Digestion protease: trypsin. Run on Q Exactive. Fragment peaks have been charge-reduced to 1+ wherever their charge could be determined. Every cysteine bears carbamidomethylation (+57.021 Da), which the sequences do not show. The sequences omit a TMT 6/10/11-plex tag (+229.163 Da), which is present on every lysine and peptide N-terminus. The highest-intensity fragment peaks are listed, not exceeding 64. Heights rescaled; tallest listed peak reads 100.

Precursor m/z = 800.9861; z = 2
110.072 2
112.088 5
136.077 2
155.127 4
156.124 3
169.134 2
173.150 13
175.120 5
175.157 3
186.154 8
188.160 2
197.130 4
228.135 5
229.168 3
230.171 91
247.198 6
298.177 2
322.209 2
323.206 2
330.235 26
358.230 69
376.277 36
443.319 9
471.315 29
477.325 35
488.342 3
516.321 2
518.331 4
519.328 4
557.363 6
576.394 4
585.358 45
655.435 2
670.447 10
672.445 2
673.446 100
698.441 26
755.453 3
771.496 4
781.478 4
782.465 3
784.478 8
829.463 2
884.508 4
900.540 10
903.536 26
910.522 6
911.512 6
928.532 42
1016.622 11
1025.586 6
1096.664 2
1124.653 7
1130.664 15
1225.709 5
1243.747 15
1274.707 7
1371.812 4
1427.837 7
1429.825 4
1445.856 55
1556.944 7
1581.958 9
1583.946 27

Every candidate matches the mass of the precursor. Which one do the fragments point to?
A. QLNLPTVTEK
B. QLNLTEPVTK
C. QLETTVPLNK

B - QLNLTEPVTK. Matching b and y ions: 11 for A, 16 for B and 6 for C.

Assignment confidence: confident, 99%
Identified fragments: 169.134 -> int. PV-CO | 197.130 -> int. PV | 228.135 -> int. LN | 230.171 -> cleaved tag | 298.177 -> int. PVT | 330.235 -> a(1) | 358.230 -> b(1) | 376.277 -> y(1) | 443.319 -> a(2) | 471.315 -> b(2) | 477.325 -> y(2) | 557.363 -> a(3) | 576.394 -> y(3) | 585.358 -> b(3) | 655.435 -> y(4)-H2O | 670.447 -> a(4) | 673.446 -> y(4) | 698.441 -> b(4) | 781.478 -> b(5)-H2O | 782.465 -> b(5)-NH3 | 784.478 -> y(5)-H2O | 900.540 -> a(6) | 903.536 -> y(6) | 910.522 -> b(6)-H2O | 911.512 -> b(6)-NH3 | 928.532 -> b(6) | 1016.622 -> y(7) | 1025.586 -> b(7) | 1096.664 -> a(8) | 1124.653 -> b(8) | 1130.664 -> y(8) | 1225.709 -> b(9) | 1243.747 -> y(9)